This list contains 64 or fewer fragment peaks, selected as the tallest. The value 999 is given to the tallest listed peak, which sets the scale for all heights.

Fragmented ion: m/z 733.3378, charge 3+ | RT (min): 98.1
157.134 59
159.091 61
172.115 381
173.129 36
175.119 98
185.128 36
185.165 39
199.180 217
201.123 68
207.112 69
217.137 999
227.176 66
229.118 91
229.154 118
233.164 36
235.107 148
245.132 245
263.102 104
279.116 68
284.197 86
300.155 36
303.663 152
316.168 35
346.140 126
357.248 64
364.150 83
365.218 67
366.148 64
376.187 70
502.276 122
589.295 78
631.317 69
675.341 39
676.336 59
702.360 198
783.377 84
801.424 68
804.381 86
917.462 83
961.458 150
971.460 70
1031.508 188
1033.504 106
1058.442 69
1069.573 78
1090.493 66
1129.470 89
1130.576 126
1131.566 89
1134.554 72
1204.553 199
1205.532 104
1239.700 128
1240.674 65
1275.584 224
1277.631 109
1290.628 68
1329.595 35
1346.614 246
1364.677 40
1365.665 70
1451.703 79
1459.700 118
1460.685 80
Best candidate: MIESFMLAANEC(cam)VAEHFAK [almost certain, 99%]
PTMs: carbamidomethylation on C12; Calculated monoisotopic mass: 2197.0006 Da; Error: -4.1 ppm; Share of listed intensity explained: 49%; Backbone bonds with an ion: 12 of 18; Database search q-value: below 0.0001; Precursor neutral mass: 2196.992 Da; Residues whose order the peaks leave open: M1-I2, E3-M6, F17-K19
Identified fragments: y3 +FAK = 365.22, y4 +H = 502.28, y5 +E = 631.32, y5^2 = 316.17, y6 +A = 702.36, y7 +V = 801.42, y8 +C(cam) = 961.46, y9 +E = 1090.49, y10 +N = 1204.55, y11 +A = 1275.58, y12 +A = 1346.61, y13 +L = 1459.70, b2 +MI = 245.13, y2-NH3 = 201.12, y12-NH3 = 1329.60, a2 = 217.14, internal LA-CO = 157.13, internal LA = 185.13, internal SF-CO = 207.11, internal SF = 235.11, internal FM = 279.12, internal VAE = 300.16, internal ESF-H2O = 346.14, internal ESF = 364.15, internal SFM = 366.15

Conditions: Sample species: Streptococcus mutans serotype C. The sample: material: cytoplasmic membrane; medium: Terleckyj defined medium; genotype: wild type. The proteins underwent trypsin digestion. Recorded on Q Exactive HF.